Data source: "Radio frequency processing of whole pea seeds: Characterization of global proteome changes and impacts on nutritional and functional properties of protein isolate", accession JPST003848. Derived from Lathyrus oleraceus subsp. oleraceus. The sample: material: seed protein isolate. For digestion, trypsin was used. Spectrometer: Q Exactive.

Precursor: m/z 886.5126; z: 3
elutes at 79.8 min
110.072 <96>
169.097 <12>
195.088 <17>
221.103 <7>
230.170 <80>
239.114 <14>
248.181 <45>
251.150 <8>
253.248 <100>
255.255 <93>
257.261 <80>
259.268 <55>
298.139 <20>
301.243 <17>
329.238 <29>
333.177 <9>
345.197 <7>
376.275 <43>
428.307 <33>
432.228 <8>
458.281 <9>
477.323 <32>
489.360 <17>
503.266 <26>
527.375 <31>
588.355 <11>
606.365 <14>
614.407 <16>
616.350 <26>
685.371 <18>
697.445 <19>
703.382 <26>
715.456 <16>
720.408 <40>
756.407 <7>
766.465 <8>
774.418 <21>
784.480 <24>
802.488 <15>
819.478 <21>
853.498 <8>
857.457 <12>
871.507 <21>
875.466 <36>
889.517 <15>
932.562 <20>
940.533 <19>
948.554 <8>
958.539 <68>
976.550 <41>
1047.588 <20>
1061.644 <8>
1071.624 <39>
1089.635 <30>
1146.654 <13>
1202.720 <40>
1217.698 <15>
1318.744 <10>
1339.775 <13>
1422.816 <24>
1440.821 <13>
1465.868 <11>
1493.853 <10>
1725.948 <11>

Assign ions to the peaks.
376.275: y1+, 477.323: y2+, 606.365: y3+, 720.408: y4+, 819.478: y5+, 932.562: y6+, 1047.588: y7+, 1146.654: y8+, 1217.698: y9+, 1318.744: y10+, 329.238: b1+, 428.307: b2+, 527.375: b3+, 614.407: b4+, 715.456: b5+, 802.488: b6+, 889.517: b7+, 976.550: b8+, 1089.635: b9+, 1202.720: b10+, 1339.775: b11+, 1440.821: b12+, 1725.948: b15+, 588.355: y3-H2O+, 703.382: y4-NH3+, 697.445: b5-H2O+, 784.480: b6-H2O+, 871.507: b7-H2O+, 958.539: b8-H2O+, 1071.624: b9-H2O+, 1422.816: b12-H2O+, 1493.853: b13-H2O+, 301.243: a1+, 948.554: a8+, 1061.644: a9+, 221.103: internal HT-H2O, 239.114: internal HT, 251.150: internal LH, 110.072: H immonium, 230.170: intact tag

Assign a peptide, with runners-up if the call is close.
(tmt)-VVVSTSSSLLHTAVDLVNETK(tmt)
Conf.: almost certain

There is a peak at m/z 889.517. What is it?
What appears at m/z 889.517 is b7+, namely the first 7 residues (VVVSTSS), charge 1+.

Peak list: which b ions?
b1, b2, b3, b4, b5, b6, b7, b8, b9, b10, b11, b12 and b15.

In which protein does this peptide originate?
5-methyltetrahydropteroyltriglutamate--homocysteine S-methyltransferase (KIW84_032937, A0A068LJH6, Pisum sativum), residues 322 to 342; it is shared, with other genes numbering 1.

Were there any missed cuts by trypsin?
Zero missed sites.